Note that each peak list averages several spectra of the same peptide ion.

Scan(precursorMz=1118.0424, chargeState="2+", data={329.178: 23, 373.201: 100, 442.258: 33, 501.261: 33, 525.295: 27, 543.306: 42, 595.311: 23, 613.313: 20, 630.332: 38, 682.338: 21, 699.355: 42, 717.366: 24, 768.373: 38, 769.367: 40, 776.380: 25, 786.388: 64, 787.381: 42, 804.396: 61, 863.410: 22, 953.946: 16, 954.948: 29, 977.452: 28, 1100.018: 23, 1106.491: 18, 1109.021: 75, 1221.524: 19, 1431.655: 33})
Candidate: QTVLTSSSPLDENSFQQPEK
Chance of being right: 0.99
Also possible: none in contention
Mods: none; Calculated mass: 2234.0703 Da; Backbone bonds with an ion: 13 of 19; Residues whose order the peaks leave open: Q1-V3, P9-L10, F15-Q16, P18-K20
Annotated peaks: b3 at 329.178, y3 at 373.201, b4 at 442.258, y4 at 501.261, b5-H2O at 525.295, b5 at 543.306, b6-NH3 at 613.313, b6 at 630.332, b7-H2O at 699.355, b7 at 717.366, y6 at 776.380, b8-H2O at 786.388, b8-NH3 at 787.381, b8 at 804.396, y7 at 863.410, y17 2+ at 953.946, y8 at 977.452, y9 at 1106.491, prec-H2O 2+ at 1109.021, y10 at 1221.524, y12 at 1431.655

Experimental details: The sample material stems from Zea mays. Fragmentation technique: CID.